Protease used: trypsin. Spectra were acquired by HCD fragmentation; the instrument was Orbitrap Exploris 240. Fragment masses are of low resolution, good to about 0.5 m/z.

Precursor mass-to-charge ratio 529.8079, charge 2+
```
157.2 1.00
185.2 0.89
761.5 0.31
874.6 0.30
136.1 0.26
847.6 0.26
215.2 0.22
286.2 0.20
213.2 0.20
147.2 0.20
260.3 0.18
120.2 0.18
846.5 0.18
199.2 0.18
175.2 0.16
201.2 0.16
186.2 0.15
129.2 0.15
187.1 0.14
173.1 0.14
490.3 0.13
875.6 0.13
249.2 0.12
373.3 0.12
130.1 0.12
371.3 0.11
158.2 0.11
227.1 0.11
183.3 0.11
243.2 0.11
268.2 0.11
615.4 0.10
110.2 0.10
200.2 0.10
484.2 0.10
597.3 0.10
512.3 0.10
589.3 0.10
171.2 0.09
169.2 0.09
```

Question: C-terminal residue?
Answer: Residue: lysine (K).

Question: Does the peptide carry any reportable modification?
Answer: None.

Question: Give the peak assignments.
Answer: 129.2 is y1-H2O; 147.2 is y1; 157.2 is a2; 185.2 is b2; 260.3 is y2; 371.3 is y3-H2O; 490.3 is y4; 589.3 is y5; 761.5 is y7; 874.6 is y8; 875.6 is y8 isotope

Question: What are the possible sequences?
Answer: AILGDVTEIK, very strong

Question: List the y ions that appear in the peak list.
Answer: y1, y2, y4, y5, y7 and y8.

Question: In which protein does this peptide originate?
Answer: RNA helicase (551824, A0A7M7G9G5), residues 64 to 73.